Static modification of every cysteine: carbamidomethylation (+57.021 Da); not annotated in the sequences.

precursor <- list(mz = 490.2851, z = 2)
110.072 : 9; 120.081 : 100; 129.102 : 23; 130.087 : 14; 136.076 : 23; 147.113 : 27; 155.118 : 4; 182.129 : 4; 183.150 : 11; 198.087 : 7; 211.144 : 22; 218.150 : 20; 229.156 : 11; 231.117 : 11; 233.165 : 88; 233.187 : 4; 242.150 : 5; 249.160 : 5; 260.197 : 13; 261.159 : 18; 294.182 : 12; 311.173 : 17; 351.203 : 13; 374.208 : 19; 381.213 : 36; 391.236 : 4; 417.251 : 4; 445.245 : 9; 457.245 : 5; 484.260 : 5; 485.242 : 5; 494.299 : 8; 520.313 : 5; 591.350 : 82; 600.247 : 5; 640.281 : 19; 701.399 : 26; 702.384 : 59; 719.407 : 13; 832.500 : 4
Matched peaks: y1 +K at 147.113, y2 +A at 218.150, y3 +Y at 381.213, y4 +L at 494.299, y5 +P at 591.350, y6 +Q at 719.407, y7 +L at 832.500, b2 +FL at 261.159, y1-H2O at 129.102, y1-NH3 at 130.087, y6-NH3 at 702.384, a2 at 233.165, int. PL-CO at 183.150, int. PL at 211.144, int. LQ at 242.150, int. PLY at 374.208, int. PLYA at 445.245, F immonium at 120.081, Y immonium at 136.076
Match: FLQPLYAK (prob. 0.99)
Formula: C49H74N10O11
Calculated monoisotopic mass: 978.5539 Da
Error: +1.8 ppm
Bonds covered: 7 of 7
Protein match: Delta-sarcoglycan (SGCD, Q92629)
Protein's organism: Homo sapiens
Residues whose order the peaks leave open: none

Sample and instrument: Source organism: Homo sapiens. Dissociation method: HCD.